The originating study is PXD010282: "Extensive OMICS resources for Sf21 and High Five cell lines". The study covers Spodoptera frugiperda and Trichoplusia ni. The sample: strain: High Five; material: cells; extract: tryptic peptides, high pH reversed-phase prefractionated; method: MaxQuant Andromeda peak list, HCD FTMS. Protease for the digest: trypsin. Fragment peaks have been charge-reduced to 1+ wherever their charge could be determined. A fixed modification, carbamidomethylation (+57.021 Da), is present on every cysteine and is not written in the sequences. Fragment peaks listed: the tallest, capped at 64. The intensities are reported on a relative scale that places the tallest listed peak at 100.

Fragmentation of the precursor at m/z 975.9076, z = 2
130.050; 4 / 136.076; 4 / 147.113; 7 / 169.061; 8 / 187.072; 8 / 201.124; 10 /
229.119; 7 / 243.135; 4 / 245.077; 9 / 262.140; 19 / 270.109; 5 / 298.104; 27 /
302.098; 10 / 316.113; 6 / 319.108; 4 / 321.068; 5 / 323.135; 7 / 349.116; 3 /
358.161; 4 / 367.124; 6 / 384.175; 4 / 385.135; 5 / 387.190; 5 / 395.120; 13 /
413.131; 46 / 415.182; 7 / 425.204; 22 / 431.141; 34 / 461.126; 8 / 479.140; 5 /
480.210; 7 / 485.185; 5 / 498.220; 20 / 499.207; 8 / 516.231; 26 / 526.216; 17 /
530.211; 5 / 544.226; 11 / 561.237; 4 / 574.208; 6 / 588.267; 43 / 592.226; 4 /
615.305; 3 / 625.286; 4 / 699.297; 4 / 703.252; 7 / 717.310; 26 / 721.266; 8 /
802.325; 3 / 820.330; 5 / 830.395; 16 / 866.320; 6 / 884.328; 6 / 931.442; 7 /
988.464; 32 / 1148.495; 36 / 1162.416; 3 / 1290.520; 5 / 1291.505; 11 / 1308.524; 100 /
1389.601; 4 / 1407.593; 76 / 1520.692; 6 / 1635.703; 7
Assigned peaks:
- 147.113: y1 +K
- 262.140: y2 +D
- 425.204: y3 +Y
- 588.267: y4 +Y
- 717.310: y5 +E
- 830.395: y6 +L
- 931.442: y7 +T
- 988.464: y8 +G
- 1148.495: y9 +C
- 1308.524: y10 +C
- 1407.593: y11 +V
- 1635.703: y13 +DI
- 187.072: b2 +EG
- 316.113: b3 +E
- 431.141: b4 +D
- 544.226: b5 +I
- 699.297: y5-18
- 1290.520: y10-18
- 1291.505: y10-17
- 169.061: b2-18
- 298.104: b3-18
- 413.131: b4-18
- 526.216: b5-18
- 625.286: b6-18
- 516.231: a5
- 201.124: int DI-28
- 229.119: int DI
- 243.135: int LE
- 245.077: int ED
- 302.098: int GED
- 319.108: int CGT
- 321.068: int CC
- 358.161: int EDI
- 415.182: int GEDI
- 479.140: int CCGT
- 136.076: imm Y
Call: EGEDIVCCGTLEYYDK - very strong
Calculated mass: 1949.8023 Da
Bond coverage: 14 of 15
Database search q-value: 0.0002
Observed mass: 1949.801 Da
Order taken from the database: E1-G2